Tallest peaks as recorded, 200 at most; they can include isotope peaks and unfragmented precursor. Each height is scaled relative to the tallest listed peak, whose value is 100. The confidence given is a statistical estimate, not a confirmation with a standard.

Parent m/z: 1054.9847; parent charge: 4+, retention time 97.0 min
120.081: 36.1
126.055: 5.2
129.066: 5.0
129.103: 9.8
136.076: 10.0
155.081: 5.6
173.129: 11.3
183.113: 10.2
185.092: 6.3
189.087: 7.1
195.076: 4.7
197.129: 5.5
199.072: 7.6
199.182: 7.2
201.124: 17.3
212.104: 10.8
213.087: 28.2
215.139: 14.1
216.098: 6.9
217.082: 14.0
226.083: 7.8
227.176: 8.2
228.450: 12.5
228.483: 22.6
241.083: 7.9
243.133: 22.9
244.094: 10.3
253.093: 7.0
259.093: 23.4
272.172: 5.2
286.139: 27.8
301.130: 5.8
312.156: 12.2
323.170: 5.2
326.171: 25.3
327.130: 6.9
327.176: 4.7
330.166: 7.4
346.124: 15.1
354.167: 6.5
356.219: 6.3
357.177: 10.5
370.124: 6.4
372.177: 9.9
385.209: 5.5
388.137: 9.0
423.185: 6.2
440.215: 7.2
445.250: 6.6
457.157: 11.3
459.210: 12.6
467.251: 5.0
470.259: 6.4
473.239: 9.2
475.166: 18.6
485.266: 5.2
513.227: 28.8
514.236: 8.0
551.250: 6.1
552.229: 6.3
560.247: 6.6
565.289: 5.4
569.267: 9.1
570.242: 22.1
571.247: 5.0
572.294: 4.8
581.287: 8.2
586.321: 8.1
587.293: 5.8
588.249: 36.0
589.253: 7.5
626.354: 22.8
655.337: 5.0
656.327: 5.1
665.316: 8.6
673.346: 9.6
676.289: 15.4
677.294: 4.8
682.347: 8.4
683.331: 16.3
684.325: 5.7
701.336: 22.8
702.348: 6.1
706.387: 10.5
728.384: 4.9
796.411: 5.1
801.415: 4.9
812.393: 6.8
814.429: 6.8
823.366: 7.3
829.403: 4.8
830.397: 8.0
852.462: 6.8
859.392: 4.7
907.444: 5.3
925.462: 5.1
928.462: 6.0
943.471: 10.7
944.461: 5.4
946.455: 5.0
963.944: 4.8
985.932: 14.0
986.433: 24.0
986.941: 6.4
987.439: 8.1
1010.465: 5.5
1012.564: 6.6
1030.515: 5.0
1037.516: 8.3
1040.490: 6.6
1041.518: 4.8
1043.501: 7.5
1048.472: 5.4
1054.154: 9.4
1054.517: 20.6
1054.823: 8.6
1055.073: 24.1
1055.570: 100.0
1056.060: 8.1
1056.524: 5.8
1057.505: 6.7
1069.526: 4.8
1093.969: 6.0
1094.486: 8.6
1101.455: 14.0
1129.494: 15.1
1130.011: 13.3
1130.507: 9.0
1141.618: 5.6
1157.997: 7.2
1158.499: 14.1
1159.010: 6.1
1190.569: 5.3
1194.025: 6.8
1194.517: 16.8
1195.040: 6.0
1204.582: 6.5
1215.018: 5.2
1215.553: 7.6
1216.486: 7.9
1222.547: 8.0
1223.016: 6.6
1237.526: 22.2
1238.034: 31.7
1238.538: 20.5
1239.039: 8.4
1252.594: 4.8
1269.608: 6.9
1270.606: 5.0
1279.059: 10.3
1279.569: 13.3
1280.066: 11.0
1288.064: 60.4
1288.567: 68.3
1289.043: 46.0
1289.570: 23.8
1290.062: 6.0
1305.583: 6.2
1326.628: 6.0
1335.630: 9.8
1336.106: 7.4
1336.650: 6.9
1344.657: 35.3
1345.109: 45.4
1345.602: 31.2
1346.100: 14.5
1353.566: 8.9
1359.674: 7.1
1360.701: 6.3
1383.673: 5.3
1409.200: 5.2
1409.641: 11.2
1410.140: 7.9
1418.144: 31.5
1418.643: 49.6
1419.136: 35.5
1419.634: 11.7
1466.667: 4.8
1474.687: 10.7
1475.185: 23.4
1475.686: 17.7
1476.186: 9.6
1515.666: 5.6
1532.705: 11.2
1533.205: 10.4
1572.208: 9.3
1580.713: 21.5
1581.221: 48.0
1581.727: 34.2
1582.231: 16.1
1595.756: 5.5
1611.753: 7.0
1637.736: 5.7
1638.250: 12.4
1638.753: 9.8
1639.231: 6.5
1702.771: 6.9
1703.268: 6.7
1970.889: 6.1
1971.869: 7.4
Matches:
1) LSEEEILENPDLFLTSEATDYGRQLHDDYFYHDEL, probability 0.99
Explained intensity: 59%; From protein: Reticulocalbin-2 (RCN2, Q14257); Measured neutral mass: 4215.910 Da
Ions assigned:
- 120.081: imm F
- 136.076: imm Y
- 173.129: a2
- 183.113: b2-H2O
- 185.092: int(PD-CO)
- 189.087: int(TS)
- 197.129: int(LT-H2O)
- 199.072: int(SE-H2O)
- 199.182: int(IL-CO)
- 201.124: b2
- 212.104: int(NP)
- 213.087: int(PD)
- 215.139: int(LT)
- 216.098: int(EN-CO)
- 217.082: int(SE)
- 226.083: int(EN-H2O)
- 227.176: int(IL)
- 241.083: int(EE-H2O)
- 243.133: y2-H2O
- 244.094: int(EN)
- 253.093: int(HD)
- 259.093: int(EE)
- 301.130: int(YH)
- 312.156: b3-H2O
- 326.171: int(PDL)
- 327.130: int(NPD)
- 327.176: int(PDL) isotope
- 330.166: b3
- 346.124: int(SEE)
- 354.167: int(EEI-H2O)
- 356.219: int(EIL)
- 357.177: int(LEN)
- 370.124: int(EEE-H2O)
- 372.177: int(EEI)
- 388.137: int(EEE)
- 440.215: int(NPDL)
- 459.210: b4
- 470.259: int(ILEN)
- 473.239: int(PDLF)
- 475.166: int(SEEE)
- 513.227: y4
- 514.236: y4 isotope
- 570.242: b5-H2O
- 571.247: b5-H2O isotope
- 586.321: int(PDLFL)
- 588.249: b5
- 589.253: b5 isotope
- 673.346: a6
- 676.289: y5
- 677.294: y5 isotope
- 683.331: b6-H2O
- 701.336: b6
- 796.411: b7-H2O
- 814.429: b7
- 823.366: y6
- 925.462: b8-H2O
- 943.471: b8
- 985.932: y15^2+
- 986.433: y7
- 987.439: y7 isotope
- 1040.490: b9-NH3
- 1057.505: b9
- 1093.969: y17^2+
- 1101.455: y8
- 1129.494: y18^2+
- 1194.025: y19^2+
- 1194.517: y19^2+ isotope
- 1216.486: y9
- 1237.526: y20^2+
- 1238.034: y20^2+ isotope
- 1238.538: y20^2+ 2nd isotope
- 1239.039: y20^2+ 3rd isotope
- 1269.608: b11
- 1270.606: b11 isotope
- 1279.059: y21-H2O^2+
- 1279.569: y21-H2O^2+ isotope
- 1280.066: y21-H2O^2+ 2nd isotope
- 1288.064: y21^2+
- 1288.567: y21^2+ isotope
- 1336.106: y22-NH3^2+
- 1353.566: y10
- 1409.641: y23-NH3^2+
- 1410.140: y23-NH3^2+ isotope
- 1418.144: y23^2+
- 1418.643: y23^2+ isotope
- 1419.136: y23^2+ 2nd isotope
- 1419.634: y23^2+ 3rd isotope
- 1474.687: y24^2+
- 1475.185: y24^2+ isotope
- 1475.686: y24^2+ 2nd isotope
- 1476.186: y24^2+ 3rd isotope
- 1572.208: y26-NH3^2+
- 1580.713: y26^2+
- 1581.221: y26^2+ isotope
- 1581.727: y26^2+ 2nd isotope
- 1582.231: y26^2+ 3rd isotope
- 1637.736: y27^2+
- 1638.250: y27^2+ isotope
- 1638.753: y27^2+ 2nd isotope
- 1970.889: y15

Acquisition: The sample analysed here came from Homo sapiens. Conditions of this sample: strain: HEK-293T; material: nuclear extract; extract: mNeonGreen-Trap immunoprecipitation. The digesting enzyme was trypsin. Setup: Orbitrap Exploris 480, HCD.